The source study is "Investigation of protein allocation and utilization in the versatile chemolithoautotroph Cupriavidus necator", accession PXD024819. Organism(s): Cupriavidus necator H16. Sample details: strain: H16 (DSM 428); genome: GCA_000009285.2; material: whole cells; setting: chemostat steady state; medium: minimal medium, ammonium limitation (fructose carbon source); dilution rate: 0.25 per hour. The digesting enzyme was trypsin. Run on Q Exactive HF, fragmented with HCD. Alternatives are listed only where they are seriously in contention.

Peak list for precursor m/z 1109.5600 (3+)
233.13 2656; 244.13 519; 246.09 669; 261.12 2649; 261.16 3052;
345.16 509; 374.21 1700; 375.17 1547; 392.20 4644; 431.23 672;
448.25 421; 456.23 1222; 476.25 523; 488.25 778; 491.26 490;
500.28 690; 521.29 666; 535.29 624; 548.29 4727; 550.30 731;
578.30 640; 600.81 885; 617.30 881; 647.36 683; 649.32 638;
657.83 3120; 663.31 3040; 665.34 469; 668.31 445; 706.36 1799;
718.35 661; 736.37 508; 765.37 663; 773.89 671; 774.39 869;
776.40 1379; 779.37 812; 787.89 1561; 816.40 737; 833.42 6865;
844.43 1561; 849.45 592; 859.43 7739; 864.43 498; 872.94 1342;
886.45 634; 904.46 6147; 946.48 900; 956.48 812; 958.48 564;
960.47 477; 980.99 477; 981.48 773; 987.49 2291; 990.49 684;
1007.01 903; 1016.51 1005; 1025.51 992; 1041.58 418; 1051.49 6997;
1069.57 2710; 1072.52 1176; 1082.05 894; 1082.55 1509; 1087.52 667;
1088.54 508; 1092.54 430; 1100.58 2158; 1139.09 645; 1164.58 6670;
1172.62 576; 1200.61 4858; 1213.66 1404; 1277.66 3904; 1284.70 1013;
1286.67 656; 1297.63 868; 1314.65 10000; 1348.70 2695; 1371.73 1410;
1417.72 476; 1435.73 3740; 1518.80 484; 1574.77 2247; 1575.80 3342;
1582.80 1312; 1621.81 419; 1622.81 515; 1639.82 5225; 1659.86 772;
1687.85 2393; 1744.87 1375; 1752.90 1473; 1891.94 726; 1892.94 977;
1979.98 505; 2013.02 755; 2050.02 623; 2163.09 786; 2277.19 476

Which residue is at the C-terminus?
It is lysine (K).

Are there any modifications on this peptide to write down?
Reportable modification: yes; oxidation on M21.

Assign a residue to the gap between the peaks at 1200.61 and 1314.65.
They sit 114.04 apart, and that matches asparagine (N) (residue mass 114.04).

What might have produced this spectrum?
  IETRFPDPLMNPYLGFSALLM(ox)AGLDGVMNK - 99%

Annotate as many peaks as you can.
[(233.13, "internal-PY-CO"), (244.13, "y2-NH3"), (246.09, "internal-MN"), (261.12, "internal-PY"), (261.16, "y2"), (374.21, "internal-PYL"), (375.17, "y3-NH3"), (392.20, "y3"), (431.23, "internal-PYLG"), (456.23, "internal-PLMN"), (488.25, "internal-NPYL"), (491.26, "y4"), (500.28, "b4"), (535.29, "b9++"), (548.29, "y5"), (578.30, "internal-PYLGF"), (600.81, "b10++"), (649.32, "b11-NH3++"), (657.83, "b11++"), (663.31, "y6"), (668.31, "internal-PDPLMN"), (706.36, "b12++"), (776.40, "y7"), (779.37, "b13-NH3++"), (787.89, "b13++"), (816.40, "y8-NH3"), (833.42, "y8"), (844.43, "b14++"), (859.43, "b7"), (864.43, "b15-NH3++"), (872.94, "b15++"), (886.45, "y9-H2O"), (904.46, "y9"), (946.48, "b16++"), (956.48, "b8"), (958.48, "y18++"), (980.99, "b17-H2O++"), (981.48, "b17-NH3++"), (987.49, "y10-CH4SO"), (1007.01, "y19++"), (1016.51, "b18-H2O++"), (1025.51, "b18++"), (1051.49, "y10"), (1069.57, "b9"), (1082.05, "b19++"), (1082.55, "b19++ isotope"), (1100.58, "y11-CH4SO"), (1164.58, "y11"), (1172.62, "a10"), (1200.61, "b10"), (1213.66, "y12-CH4SO"), (1277.66, "y12"), (1284.70, "y13-CH4SO"), (1297.63, "b11-NH3"), (1314.65, "b11"), (1348.70, "y13"), (1371.73, "y14-CH4SO"), (1417.72, "y14-H2O"), (1435.73, "y14"), (1518.80, "y15-CH4SO"), (1574.77, "b13"), (1582.80, "y15"), (1621.81, "y16-H2O"), (1622.81, "y16-H2O isotope"), (1639.82, "y16"), (1659.86, "a14"), (1687.85, "b14"), (1744.87, "b15"), (1752.90, "y17"), (1891.94, "b16"), (1892.94, "b16 isotope"), (2013.02, "y19"), (2050.02, "b18"), (2163.09, "b19")]

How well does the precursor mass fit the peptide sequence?
Theoretical m/z = 1109.5589, thus error = +1.0 ppm.